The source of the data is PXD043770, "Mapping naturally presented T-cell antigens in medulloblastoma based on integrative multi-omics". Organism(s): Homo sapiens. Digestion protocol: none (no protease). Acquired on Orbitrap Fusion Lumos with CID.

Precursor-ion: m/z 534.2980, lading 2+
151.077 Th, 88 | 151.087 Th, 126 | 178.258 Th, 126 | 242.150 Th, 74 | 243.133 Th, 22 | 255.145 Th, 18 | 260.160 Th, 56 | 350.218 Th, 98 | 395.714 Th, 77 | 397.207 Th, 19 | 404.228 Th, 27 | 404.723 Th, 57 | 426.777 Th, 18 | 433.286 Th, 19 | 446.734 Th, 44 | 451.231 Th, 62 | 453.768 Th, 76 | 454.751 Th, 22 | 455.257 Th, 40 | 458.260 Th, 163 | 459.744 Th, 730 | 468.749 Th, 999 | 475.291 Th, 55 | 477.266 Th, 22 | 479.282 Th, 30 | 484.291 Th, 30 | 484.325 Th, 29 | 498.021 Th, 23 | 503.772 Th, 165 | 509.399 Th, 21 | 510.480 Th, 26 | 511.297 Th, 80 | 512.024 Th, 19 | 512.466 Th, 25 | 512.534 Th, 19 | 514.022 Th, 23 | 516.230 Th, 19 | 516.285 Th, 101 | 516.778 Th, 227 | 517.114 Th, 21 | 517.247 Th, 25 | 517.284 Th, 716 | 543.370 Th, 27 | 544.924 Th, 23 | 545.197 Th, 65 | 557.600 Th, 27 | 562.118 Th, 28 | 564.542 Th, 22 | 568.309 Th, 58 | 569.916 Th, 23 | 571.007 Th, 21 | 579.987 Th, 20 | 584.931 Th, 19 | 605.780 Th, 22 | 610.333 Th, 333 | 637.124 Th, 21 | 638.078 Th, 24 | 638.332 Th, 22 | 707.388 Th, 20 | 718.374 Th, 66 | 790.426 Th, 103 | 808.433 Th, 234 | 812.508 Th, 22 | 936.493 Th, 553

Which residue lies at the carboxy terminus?
Residue: leucine or isoleucine (L/I).

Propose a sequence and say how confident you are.
VLHPYPTQI
Estimated confidence: firm, 99%

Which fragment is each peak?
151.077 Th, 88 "?" | 151.087 Th, 126 "?" | 178.258 Th, 126 "?" | 242.150 Th, 74 "y2-18" | 243.133 Th, 22 "y2-17" | 255.145 Th, 18 "?" | 260.160 Th, 56 "y2" | 350.218 Th, 98 "b3" | 395.714 Th, 77 "b7-18(2+)" | 397.207 Th, 19 "?" | 404.228 Th, 27 "?" | 404.723 Th, 57 "b7(2+)" | 426.777 Th, 18 "?" | 433.286 Th, 19 "?" | 446.734 Th, 44 "?" | 451.231 Th, 62 "?" | 453.768 Th, 76 "?" | 454.751 Th, 22 "?" | 455.257 Th, 40 "?" | 458.260 Th, 163 "y4" | 459.744 Th, 730 "b8-18(2+)" | 468.749 Th, 999 "b8(2+)" | 475.291 Th, 55 "?" | 477.266 Th, 22 "?" | 479.282 Th, 30 "?" | 484.291 Th, 30 "?" | 484.325 Th, 29 "?" | 498.021 Th, 23 "?" | 503.772 Th, 165 "?" | 509.399 Th, 21 "?" | 510.480 Th, 26 "?" | 511.297 Th, 80 "?" | 512.024 Th, 19 "?" | 512.466 Th, 25 "?" | 512.534 Th, 19 "?" | 514.022 Th, 23 "?" | 516.230 Th, 19 "?" | 516.285 Th, 101 "?" | 516.778 Th, 227 "?" | 517.114 Th, 21 "?" | 517.247 Th, 25 "?" | 517.284 Th, 716 "?" | 543.370 Th, 27 "?" | 544.924 Th, 23 "?" | 545.197 Th, 65 "?" | 557.600 Th, 27 "?" | 562.118 Th, 28 "?" | 564.542 Th, 22 "?" | 568.309 Th, 58 "?" | 569.916 Th, 23 "?" | 571.007 Th, 21 "?" | 579.987 Th, 20 "?" | 584.931 Th, 19 "?" | 605.780 Th, 22 "?" | 610.333 Th, 333 "b5" | 637.124 Th, 21 "?" | 638.078 Th, 24 "?" | 638.332 Th, 22 "?" | 707.388 Th, 20 "b6" | 718.374 Th, 66 "y6" | 790.426 Th, 103 "b7-18" | 808.433 Th, 234 "b7" | 812.508 Th, 22 "?" | 936.493 Th, 553 "b8"

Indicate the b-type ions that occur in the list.
b3, b5, b6, b7 and b8.

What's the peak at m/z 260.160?
The ion observed at m/z 260.160 is y2. It represents the last 2 residues (QI), charge 1+.

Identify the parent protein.
Dolichyl-diphosphooligosaccharide--protein glycosyltransferase subunit 1 (RPN1, P04843), residues 138 to 146.